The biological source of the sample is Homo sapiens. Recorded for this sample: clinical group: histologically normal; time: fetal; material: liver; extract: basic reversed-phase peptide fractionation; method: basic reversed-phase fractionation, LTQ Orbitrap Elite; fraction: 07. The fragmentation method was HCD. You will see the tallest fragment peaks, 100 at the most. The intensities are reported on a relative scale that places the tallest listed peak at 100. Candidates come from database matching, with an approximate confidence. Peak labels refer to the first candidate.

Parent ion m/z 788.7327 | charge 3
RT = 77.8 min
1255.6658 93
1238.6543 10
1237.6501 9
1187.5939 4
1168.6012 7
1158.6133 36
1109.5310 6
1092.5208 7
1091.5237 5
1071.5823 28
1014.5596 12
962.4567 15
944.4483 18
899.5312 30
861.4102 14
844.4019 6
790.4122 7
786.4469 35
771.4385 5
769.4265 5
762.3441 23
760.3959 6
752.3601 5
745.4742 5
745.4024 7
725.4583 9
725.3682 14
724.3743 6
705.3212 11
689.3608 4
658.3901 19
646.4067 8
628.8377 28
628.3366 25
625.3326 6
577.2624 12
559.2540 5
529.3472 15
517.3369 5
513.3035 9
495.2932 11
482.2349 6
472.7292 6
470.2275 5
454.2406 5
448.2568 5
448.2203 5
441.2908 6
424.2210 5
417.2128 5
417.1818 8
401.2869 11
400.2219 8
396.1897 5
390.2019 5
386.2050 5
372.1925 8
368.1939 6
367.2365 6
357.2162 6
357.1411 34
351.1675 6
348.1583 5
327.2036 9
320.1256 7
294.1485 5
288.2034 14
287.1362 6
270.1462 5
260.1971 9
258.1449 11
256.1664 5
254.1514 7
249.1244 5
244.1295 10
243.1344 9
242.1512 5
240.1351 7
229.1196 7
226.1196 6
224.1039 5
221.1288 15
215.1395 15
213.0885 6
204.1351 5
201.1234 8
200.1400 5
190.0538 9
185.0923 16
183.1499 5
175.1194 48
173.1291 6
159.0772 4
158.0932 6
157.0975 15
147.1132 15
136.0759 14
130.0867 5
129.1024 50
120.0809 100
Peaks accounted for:
175.1194 → y1
288.2034 → y2
401.2869 → y3
529.3472 → y4
658.3901 → y5
786.4469 → y6
899.5312 → y7
1014.5596 → y8
1071.5823 → y9
1158.6133 → y10
1255.6658 → y11
628.3366 → y11++
320.1256 → b3
448.2203 → b4
577.2624 → b5
705.3212 → b6
762.3441 → b7
861.4102 → b8
962.4567 → b9
1109.5310 → b10
158.0932 → y1-NH3
769.4265 → y6-NH3
1237.6501 → y11-H2O
559.2540 → b5-H2O
944.4483 → b9-H2O
472.7292 → b9-H2O++
1091.5237 → b10-H2O
129.1024 → GV-CO internal
157.0975 → GV internal
173.1291 → VT-CO internal
185.0923 → PS internal
201.1234 → VT internal
221.1288 → TF-CO internal
229.1196 → DI internal
240.1351 → KE-H2O internal
242.1512 → IQ internal
249.1244 → TF internal
258.1449 → KE internal
357.1411 → PSGD internal
368.1939 → KEQ-H2O internal
386.2050 → KEQ internal
470.2275 → PSGDI internal
120.0809 → Imm-F
628.8377 → y11++ isotope
1238.6543 → y11-H2O isotope
Candidates:
- DGFKEQGVTFPSGDIQEQLIR (99%)
Modifications: none
Chemical formula: C104H162N28O35
Calculated mass: 2363.1757 Da
Precursor error: +0.2 ppm
Source protein: Fatty acid synthase (FASN, P49327)
Residues: 254-274
Organism: Homo sapiens
Order taken from the database: D1-F3